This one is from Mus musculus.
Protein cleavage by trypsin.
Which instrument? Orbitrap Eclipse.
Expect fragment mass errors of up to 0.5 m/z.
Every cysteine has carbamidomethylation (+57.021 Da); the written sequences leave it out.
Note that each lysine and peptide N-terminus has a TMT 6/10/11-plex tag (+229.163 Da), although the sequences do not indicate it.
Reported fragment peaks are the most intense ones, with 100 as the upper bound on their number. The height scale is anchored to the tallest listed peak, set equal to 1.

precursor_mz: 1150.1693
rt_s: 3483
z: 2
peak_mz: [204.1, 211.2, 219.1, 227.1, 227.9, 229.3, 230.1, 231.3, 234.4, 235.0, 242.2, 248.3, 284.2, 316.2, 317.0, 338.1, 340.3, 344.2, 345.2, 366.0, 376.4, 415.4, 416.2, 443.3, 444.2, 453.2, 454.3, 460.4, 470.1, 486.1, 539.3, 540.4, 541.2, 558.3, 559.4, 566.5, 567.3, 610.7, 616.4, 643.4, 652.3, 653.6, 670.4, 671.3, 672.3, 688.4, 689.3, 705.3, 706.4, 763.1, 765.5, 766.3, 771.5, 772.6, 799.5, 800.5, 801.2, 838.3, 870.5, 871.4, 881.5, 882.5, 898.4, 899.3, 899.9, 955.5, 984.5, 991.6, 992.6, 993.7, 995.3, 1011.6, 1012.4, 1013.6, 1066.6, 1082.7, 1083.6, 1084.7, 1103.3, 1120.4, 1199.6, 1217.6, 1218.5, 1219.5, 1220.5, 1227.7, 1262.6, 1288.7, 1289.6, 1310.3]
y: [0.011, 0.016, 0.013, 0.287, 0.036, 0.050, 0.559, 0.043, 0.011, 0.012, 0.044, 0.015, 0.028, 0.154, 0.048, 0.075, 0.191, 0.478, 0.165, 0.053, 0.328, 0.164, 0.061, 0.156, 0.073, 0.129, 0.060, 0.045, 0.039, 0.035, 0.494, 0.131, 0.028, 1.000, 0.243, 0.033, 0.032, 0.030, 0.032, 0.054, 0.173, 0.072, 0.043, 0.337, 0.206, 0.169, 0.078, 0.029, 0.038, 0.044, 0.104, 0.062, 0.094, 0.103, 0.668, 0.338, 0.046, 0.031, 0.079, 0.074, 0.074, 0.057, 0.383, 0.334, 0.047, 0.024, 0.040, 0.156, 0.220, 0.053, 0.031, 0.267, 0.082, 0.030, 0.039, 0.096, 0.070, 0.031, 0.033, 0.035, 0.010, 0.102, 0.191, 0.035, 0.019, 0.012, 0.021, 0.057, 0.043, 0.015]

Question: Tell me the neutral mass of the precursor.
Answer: The neutral mass is 2298.324 Da, from (m/z − 1.00728) × 2.

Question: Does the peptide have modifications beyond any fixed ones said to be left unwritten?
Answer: Nope.

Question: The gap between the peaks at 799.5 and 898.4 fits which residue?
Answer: Subtraction gives 98.9, which matches the residue mass of valine (V) (99.1).

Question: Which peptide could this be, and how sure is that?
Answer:
#1 NVDLQVLAPEPELLYK (99%)

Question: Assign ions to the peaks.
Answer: {"b3": 558.3, "b5": 799.5, "y2": 539.3, "b1": 344.2, "b6": 898.4, "b5 isotope": 800.5, "b4": 671.3, "y1": 376.4, "b7": 1011.6, "b3 isotope": 559.4, "y3": 652.3, "a2": 415.4, "b2": 443.3, "y6": 991.6, "a1": 316.2, "y4": 765.5, "y8": 1217.6, "b8": 1082.7, "a5": 771.5, "b7 isotope": 1012.4, "a6": 870.5, "b6-NH3": 881.5, "b8 isotope": 1083.6, "y9": 1288.7, "a4": 643.4, "y9 isotope": 1289.6}

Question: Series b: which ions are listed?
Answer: b1, b2, b3, b4, b5, b6, b7 and b8.

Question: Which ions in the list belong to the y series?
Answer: y1, y2, y3, y4, y6, y8 and y9.

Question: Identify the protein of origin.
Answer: Polymeric immunoglobulin receptor (Pigr, O70570), residues 232 to 247.